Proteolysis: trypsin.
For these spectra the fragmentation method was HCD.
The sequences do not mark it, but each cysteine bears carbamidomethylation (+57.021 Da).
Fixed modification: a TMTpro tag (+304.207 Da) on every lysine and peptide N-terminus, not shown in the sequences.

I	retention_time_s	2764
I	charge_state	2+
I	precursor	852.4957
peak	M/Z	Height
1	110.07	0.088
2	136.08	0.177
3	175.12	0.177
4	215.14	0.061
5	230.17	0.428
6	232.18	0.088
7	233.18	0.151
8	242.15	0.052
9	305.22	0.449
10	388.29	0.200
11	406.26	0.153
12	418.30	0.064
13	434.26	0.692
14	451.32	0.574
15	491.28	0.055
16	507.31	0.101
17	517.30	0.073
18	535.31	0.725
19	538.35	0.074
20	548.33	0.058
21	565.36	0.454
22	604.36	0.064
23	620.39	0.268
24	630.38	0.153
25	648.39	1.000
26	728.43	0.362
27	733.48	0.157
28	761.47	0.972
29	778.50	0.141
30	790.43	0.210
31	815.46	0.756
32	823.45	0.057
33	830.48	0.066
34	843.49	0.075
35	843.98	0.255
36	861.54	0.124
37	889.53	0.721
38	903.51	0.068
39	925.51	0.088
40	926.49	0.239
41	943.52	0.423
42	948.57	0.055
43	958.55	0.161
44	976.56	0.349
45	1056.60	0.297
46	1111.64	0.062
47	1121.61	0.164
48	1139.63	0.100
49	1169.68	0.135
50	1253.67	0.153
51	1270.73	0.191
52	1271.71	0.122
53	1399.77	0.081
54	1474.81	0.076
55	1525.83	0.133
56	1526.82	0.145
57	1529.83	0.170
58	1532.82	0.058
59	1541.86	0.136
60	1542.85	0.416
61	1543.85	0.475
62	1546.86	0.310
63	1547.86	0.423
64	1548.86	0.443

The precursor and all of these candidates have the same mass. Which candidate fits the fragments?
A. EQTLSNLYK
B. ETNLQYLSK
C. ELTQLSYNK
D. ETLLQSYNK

It's D: ETLLQSYNK. Matched fragment ions of the b and y series: 4 for A, 7 for B, 12 for C and 16 for D.

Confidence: 0.99
Ion assignments:
- y1, 451.32
- y2, 565.36
- y3, 728.43
- y4, 815.46
- y5, 943.52
- y6, 1056.60
- y7, 1169.68
- y8, 1270.73
- b1, 434.26
- b2, 535.31
- b3, 648.39
- b4, 761.47
- b5, 889.53
- b6, 976.56
- b7, 1139.63
- b8, 1253.67
- y2-NH3, 548.33
- y5-H2O, 925.51
- y5-NH3, 926.49
- b2-H2O, 517.30
- b3-H2O, 630.38
- b6-H2O, 958.55
- b7-H2O, 1121.61
- a1, 406.26
- a2, 507.31
- a3, 620.39
- a4, 733.48
- a5, 861.54
- a6, 948.57
- prec-H2O 2+, 843.49
- prec-NH3 2+, 843.98
- int. TL, 215.14
- int. LQ, 242.15
- imm Y, 136.08
- cleaved tag, 305.22